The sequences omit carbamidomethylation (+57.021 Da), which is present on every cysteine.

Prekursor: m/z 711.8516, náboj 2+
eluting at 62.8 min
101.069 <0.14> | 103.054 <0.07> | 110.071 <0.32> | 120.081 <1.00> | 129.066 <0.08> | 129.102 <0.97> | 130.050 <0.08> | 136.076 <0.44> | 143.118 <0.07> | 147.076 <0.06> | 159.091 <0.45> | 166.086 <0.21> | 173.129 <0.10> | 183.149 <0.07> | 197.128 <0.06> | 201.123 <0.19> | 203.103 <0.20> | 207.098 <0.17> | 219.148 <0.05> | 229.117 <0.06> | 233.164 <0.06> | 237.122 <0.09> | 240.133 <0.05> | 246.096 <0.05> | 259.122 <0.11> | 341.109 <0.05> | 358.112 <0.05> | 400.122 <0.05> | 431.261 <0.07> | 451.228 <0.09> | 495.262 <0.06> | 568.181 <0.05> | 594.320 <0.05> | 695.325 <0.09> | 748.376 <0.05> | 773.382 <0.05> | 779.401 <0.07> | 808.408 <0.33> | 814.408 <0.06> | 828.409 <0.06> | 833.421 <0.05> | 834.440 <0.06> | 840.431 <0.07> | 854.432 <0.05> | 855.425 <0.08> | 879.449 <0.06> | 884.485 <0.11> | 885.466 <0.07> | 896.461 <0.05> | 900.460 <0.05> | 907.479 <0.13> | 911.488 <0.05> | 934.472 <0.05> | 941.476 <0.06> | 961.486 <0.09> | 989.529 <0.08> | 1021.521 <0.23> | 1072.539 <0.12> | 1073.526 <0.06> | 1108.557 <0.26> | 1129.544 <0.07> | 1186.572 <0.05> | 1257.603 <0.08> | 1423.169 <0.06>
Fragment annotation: 120.081 imm. F, 159.091 imm. W, 808.408 y8, 1108.557 y11, 1021.521 y10, 166.086 y1, 907.479 y9, 1072.539 b10, 695.325 y7, 237.122 y2, 1257.603 b13, 129.066 b2, 1129.544 b11, 1186.572 b12
Likeliest peptide: GAWSNVLRGMGGAF, secure, 99%
Elemental formula: C63H95N19O17S | Monoisotopic mass: 1421.6874 Da | Bond coverage: 10 of 13 | Precursor neutral mass: 1421.689 Da

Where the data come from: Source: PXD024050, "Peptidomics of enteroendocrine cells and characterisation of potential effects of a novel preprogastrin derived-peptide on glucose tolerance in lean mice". Biological source: Mus musculus. Prep note: protease digestion skipped. The instrument was Q Exactive.